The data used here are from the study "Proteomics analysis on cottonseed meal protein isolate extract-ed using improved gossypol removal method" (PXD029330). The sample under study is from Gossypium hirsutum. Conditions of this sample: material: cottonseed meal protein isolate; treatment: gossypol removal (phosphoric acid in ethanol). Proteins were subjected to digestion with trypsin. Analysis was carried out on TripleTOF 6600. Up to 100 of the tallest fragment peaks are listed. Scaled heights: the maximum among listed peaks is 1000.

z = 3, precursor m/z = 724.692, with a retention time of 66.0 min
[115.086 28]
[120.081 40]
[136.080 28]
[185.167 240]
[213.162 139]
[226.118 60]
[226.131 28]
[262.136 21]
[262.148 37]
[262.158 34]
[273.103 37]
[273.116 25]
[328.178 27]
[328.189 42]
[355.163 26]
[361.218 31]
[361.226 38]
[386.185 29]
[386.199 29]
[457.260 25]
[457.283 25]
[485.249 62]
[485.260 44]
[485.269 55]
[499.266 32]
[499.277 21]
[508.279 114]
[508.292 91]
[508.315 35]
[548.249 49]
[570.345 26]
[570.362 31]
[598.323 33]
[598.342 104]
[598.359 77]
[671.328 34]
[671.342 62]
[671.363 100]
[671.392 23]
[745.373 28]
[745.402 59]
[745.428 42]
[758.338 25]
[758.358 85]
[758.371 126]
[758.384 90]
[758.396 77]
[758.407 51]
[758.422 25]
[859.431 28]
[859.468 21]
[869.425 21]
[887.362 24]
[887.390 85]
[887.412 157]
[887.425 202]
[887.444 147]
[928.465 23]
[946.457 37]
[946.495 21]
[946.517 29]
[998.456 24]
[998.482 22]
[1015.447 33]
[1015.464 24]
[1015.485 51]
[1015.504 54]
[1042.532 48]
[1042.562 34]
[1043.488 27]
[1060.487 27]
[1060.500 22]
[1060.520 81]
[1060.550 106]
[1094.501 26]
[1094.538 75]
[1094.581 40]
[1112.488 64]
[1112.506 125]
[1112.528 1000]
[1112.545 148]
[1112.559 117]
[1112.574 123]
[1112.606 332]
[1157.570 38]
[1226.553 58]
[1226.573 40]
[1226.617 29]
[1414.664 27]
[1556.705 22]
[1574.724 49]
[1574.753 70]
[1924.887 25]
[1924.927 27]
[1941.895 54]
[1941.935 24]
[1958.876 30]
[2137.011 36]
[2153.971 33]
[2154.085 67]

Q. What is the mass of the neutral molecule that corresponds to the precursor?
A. From (m/z − 1.00728) × 3 we get 2171.054 Da.

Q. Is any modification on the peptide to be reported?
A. Yes, dimethylation on the N-terminus.

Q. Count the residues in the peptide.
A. Length: 18 residues.

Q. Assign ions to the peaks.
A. 120.081: F immonium; 262.148: y2; 355.163: int. PQE; 361.218: y3; 485.260: b4; 508.292: y4; 548.249: y9-NH3++; 570.345: a5; 598.342: b5; 671.342: y5; 745.402: b6; 758.384: y6; 859.468: b7; 869.425: y7-H2O; 887.425: y7; 928.465: b8-H2O; 946.495: b8; 998.456: y8-NH3; 1015.485: y8; 1042.532: b9-H2O; 1043.488: b9-NH3; 1060.520: b9; 1094.538: y9-H2O; 1112.545: y9; 1157.570: b10; 1226.573: y10; 1414.664: b12; 1556.705: y13-H2O; 1574.724: y13

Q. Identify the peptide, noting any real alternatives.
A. (me2)-LVDEIFNSNPQESYFVSR
Chance of being right: 90%

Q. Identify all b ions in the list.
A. b4, b5, b6, b7, b8, b9, b10 and b12.

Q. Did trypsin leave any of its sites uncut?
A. Count: 0.